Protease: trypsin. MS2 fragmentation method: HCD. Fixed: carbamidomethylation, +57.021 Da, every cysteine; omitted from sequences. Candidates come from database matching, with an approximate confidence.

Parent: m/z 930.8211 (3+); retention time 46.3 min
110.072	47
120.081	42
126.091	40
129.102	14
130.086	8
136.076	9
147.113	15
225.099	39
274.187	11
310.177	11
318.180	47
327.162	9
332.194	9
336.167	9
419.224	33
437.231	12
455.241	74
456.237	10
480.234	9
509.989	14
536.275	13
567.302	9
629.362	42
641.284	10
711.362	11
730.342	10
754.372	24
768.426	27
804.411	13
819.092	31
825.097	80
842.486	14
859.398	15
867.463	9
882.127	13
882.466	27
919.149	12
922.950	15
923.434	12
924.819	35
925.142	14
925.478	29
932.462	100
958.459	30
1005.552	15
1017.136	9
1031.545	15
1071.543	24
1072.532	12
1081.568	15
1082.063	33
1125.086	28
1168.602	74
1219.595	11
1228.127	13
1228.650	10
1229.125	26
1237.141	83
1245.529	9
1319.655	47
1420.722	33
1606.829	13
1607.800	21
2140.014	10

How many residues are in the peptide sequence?
Length: 25 residues.

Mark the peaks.
147.113  y(1)
332.194  y(3)
419.224  y(4)
629.362  y(6)
842.486  y(8)
1005.552  y(9)
567.302  y(10)++
1319.655  y(12)
1420.722  y(13)
1606.829  y(15)
1125.086  y(21)++
1168.602  y(22)++
1237.141  y(23)++
825.097  y(23)+++
318.180  b(2)
455.241  b(3)
730.342  b(6)
859.398  b(7)
958.459  b(8)
1071.543  b(9)
536.275  b(9)++
1081.568  b(19)++
129.102  y(1)-H2O
130.086  y(1)-NH3
768.426  y(7)-NH3
1228.127  y(23)-H2O++
437.231  b(3)-H2O
1072.532  b(19)-H2O++
924.819  precursor-H2O+++
925.142  precursor-NH3+++
225.099  int HS
110.072  immonium H
120.081  immonium F
136.076  immonium Y
925.478  precursor-NH3+++ isotope
1082.063  b(19)++ isotope

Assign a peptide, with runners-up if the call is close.
1. [+42.0106]-FKHSSTEVLLSVTGEQYGRPISGQK - 99%